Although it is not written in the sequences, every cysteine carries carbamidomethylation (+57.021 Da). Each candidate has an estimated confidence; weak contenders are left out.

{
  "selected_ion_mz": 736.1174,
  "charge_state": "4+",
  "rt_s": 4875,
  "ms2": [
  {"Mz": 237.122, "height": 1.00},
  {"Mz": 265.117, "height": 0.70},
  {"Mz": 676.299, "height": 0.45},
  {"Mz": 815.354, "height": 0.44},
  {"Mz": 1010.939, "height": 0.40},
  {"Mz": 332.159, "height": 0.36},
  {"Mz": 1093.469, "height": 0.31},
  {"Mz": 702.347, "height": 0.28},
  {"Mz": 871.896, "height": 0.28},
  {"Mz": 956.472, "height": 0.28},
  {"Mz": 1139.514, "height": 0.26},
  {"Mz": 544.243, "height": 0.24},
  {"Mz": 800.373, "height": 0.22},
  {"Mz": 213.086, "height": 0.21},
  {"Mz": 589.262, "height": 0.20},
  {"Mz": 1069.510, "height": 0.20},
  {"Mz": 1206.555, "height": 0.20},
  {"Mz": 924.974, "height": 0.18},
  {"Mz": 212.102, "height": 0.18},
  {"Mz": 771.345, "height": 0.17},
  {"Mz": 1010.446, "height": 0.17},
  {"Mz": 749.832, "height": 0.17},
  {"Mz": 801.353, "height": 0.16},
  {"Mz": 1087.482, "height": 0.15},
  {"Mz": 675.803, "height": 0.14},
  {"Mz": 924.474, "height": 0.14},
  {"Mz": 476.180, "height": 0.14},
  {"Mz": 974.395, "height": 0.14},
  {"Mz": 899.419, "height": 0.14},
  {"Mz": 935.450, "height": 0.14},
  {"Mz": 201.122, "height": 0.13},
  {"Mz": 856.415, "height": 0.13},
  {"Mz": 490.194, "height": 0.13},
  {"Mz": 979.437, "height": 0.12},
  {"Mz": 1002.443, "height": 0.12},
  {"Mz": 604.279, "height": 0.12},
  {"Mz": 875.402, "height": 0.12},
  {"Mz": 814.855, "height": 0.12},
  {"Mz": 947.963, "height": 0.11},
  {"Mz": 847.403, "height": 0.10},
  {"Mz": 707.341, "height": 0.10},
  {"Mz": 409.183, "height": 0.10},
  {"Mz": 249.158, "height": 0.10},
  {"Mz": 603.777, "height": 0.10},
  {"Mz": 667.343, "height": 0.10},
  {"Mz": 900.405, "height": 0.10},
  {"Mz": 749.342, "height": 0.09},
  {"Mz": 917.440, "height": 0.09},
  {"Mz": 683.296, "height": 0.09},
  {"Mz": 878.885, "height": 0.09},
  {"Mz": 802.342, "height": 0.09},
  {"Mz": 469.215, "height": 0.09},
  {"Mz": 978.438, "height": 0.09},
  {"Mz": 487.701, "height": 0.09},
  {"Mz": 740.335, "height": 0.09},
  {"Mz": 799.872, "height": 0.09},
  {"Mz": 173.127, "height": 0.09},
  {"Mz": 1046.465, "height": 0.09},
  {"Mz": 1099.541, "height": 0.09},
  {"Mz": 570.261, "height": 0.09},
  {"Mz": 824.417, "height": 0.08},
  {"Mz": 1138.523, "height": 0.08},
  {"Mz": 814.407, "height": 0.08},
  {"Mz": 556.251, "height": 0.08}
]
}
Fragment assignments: [(409.183, "y3 +SM[Oxidation]R"), (556.251, "y4 +F"), (771.345, "y6 +NT"), (799.872, "y13(2+)"), (856.415, "y14(2+) +L"), (956.472, "y16(2+) +SL"), (476.180, "b4"), (589.262, "b5 +I"), (702.347, "b6 +I"), (917.440, "b8 +QS"), (707.341, "y6-CH4SO"), (935.450, "y8-CH4SO"), (824.417, "y14-CH4SO(2+)"), (847.403, "y14-H2O(2+)"), (924.474, "y16-CH4SO(2+)"), (947.963, "y16-NH3(2+)"), (899.419, "b8-H2O"), (900.405, "b8-NH3"), (1099.541, "b10-H2O"), (924.974, "y16-CH4SO(2+) iso1")]
Candidates: {"VDNM[Oxidation]IIQSISLLDQLDKDINTFSM[Oxidation]R": "good, 90%"}
Monoisotopic mass: 2940.4573 Da
Error: -5.7 ppm
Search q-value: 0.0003
Organism: Mus musculus
Stretches of unproven order: V1-M4, Q7-S8, S10-L11, D13-I19, N20-T21, S23-R25

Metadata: The sample comes from Mus musculus. Proteins were subjected to digestion with trypsin. These are HCD spectra acquired on Orbitrap Fusion Lumos.